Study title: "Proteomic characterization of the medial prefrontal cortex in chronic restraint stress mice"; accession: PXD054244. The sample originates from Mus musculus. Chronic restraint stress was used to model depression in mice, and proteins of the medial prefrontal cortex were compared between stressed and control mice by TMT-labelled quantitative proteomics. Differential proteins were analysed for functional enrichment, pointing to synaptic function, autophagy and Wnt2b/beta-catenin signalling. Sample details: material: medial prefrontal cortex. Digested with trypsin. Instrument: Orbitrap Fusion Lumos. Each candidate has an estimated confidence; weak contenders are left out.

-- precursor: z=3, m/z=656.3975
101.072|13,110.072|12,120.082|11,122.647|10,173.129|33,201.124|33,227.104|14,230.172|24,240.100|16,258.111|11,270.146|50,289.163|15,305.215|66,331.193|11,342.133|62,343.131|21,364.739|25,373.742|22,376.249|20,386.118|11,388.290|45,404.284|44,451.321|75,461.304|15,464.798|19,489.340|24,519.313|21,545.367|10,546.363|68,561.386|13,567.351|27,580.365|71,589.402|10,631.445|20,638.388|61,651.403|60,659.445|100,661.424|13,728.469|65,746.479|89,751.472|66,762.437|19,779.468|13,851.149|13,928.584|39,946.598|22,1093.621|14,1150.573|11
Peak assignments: y_1+ +K(tmtpro) (451.321); y_2+ +E (580.365); y_3+ +A (651.403); y_4+ +Q (779.468); b_1+ +(tmtpro)-A (376.249); b_2+ +L (489.340); b_3+ +G (546.363); b_4+ +I (659.445); b_5+ +S (746.479); b_7+ +IS (946.598); y_4-NH3+ (762.437); b_5-H2O+ (728.469); b_7-H2O+ (928.584); int IS-CO (173.129); int IS (201.124); int EQ-H2O (240.100); int EQ (258.111); imm Q (101.072); tag ion (305.215)
Peptide call: (tmtpro)-ALGISISLEQAEK(tmtpro) [99%]
Formula: C75[13C]14H153N17[15N]4O27 | Calculated monoisotopic mass: 1966.1596 Da | Error: +5.6 ppm | Matched intensity: 55% | Taxon: Mus musculus | Observed mass: 1966.171 Da